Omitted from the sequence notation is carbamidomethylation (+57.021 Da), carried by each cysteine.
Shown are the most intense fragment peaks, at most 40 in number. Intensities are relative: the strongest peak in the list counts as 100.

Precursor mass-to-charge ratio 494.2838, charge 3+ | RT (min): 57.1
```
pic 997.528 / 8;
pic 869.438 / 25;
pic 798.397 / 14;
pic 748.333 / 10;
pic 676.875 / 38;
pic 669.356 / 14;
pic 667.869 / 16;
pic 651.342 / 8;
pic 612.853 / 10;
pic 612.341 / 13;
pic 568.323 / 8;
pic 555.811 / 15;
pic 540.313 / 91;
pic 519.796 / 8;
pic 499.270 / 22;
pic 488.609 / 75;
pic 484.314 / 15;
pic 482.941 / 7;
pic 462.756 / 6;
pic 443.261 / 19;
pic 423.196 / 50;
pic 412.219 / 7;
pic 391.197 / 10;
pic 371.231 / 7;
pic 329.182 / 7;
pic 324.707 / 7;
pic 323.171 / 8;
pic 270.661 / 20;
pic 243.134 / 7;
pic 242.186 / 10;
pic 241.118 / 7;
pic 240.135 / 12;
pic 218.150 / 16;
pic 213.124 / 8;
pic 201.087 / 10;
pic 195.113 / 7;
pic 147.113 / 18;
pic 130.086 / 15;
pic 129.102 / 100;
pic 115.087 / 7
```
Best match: KEILKAEEPPQAK (very strong, 99%)
PTMs: none
Elemental formula: C66H113N17O21
Explained intensity: 83%
Bonds covered: 11 of 12
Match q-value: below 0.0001
Measured neutral mass: 1479.830 Da
Residues the ladder does not order: E2-I3
Marked peaks: y1-H2O at 129.10 | y1-NH3 at 130.09 | y1 at 147.11 | internal PP at 195.11 | internal AE at 201.09 | y2 at 218.15 | b2-H2O at 240.14 | b2-NH3 at 241.12 | internal LK at 242.19 | internal EI at 243.13 | y5²⁺ at 270.66 | internal PPQ at 323.17 | y3-NH3 at 329.18 | b3 at 371.23 | y4 at 443.26 | b8-NH3²⁺ at 462.76 | b4 at 484.31 | precursor-NH3³⁺ at 488.61 | y9²⁺ at 499.27 | b9²⁺ at 519.80 | y5 at 540.31 | y10²⁺ at 555.81 | b10²⁺ at 568.32 | y6-H2O at 651.34 | b12²⁺ at 667.87 | y6 at 669.36 | y12²⁺ at 676.88 | y7 at 798.40 | y8 at 869.44 | y9 at 997.53

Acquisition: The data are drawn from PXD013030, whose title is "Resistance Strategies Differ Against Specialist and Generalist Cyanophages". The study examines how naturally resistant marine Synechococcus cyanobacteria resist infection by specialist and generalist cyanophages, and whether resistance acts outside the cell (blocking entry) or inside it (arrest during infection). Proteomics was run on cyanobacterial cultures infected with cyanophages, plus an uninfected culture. Enzymatic digestion was performed using trypsin. Instrument used: Q Exactive. Fragmentation used: HCD.